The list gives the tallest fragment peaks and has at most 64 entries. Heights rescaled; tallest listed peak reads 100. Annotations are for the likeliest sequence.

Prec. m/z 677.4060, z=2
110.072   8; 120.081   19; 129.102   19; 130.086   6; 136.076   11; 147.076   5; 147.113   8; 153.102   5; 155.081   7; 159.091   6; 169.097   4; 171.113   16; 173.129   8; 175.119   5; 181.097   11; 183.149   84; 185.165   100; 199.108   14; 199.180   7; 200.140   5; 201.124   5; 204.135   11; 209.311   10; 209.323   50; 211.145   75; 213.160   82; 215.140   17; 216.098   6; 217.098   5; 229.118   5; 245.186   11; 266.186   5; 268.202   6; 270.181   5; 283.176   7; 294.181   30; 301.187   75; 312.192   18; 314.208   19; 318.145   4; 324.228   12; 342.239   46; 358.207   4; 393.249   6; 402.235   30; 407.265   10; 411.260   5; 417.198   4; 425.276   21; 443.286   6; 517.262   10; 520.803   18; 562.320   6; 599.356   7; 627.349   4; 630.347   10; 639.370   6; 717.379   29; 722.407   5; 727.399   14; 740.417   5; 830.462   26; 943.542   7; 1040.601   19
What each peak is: 129.102: y1-H2O, 130.086: y1-NH3, 147.113: y1, 155.081: PG internal, 171.113: TP-CO internal, 173.129: LS-CO internal, 181.097: TP-H2O internal, 183.149: PL-CO internal, 185.165: a2, 199.108: TP internal, 201.124: LS internal, 204.135: y2, 211.145: PL internal, 213.160: b2, 215.140: LT internal, 229.118: LD internal, 283.176: y3-H2O, 294.181: LTP-H2O internal, 301.187: y3, 312.192: LTP internal, 314.208: b3, 324.228: PLL internal, 393.249: b4-H2O, 402.235: y4, 411.260: b4, 417.198: SLDT internal, 425.276: LTPL internal, 517.262: y5, 520.803: y10^2+, 562.320: y11-H2O^2+, 630.347: y6, 639.370: PLLSLD internal, 717.379: y7, 830.462: y8, 943.542: y9, 1040.601: y10
Top candidate: VLTPLLSLDTPGK 99%
PTMs: none; Formula: C62H108N14O19; Monoisotopic mass: 1352.7915 Da; Precursor mass error: +4.4 ppm; Bond coverage: 11 of 12; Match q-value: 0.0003; Order not shown by the fragments: V1-L2

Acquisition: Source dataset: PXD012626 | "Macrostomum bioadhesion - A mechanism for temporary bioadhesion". Material from Macrostomum lignano was analysed. Sample conditions: strain: DV1. The protease here was trypsin. The mass spectrometer used was Q Exactive, with HCD as the fragmentation method.